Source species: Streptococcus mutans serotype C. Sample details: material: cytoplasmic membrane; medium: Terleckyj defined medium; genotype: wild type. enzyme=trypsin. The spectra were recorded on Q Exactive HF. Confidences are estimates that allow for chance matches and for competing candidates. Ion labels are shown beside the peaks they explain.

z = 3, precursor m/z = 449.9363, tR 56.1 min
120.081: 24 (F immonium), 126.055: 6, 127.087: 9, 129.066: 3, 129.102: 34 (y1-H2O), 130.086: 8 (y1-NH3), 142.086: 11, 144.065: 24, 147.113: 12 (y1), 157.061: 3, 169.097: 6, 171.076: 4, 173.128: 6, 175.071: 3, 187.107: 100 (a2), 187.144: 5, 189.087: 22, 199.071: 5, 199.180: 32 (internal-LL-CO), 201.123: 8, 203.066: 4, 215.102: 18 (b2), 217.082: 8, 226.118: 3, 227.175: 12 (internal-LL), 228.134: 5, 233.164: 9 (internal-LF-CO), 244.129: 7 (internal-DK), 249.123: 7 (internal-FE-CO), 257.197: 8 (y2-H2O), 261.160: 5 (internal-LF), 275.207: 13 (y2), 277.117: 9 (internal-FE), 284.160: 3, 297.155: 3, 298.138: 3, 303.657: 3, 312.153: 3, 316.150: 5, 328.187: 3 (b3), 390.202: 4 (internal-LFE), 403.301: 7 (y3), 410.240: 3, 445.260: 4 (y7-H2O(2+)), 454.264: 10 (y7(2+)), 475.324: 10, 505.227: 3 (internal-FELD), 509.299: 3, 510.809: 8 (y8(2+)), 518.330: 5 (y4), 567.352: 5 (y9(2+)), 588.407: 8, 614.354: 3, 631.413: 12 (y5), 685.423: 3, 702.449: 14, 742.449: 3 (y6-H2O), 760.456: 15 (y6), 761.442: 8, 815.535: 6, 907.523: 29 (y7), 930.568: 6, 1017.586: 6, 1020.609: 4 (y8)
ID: DVLLFELDKKK
Conf.: 99%
Could also be: nothing close
Modifications: none | Molecular formula: C63H106N14O18 | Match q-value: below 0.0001 | From protein: Aldehyde-alcohol dehydrogenase (adhE, A0AAX1K2M4) | Location: 329-339 | Taxon: Streptococcus mutans | Neutral mass: 1346.787 Da | Stretches of unproven order: D1-V2
Another precursor seems to contribute: DTLSDINLSIKK, 3+, precursor 449.59. Ions: 217.082 b2; 475.324 y4; 588.407 y5; 702.449 y6; 815.535 y7; 1017.586 y9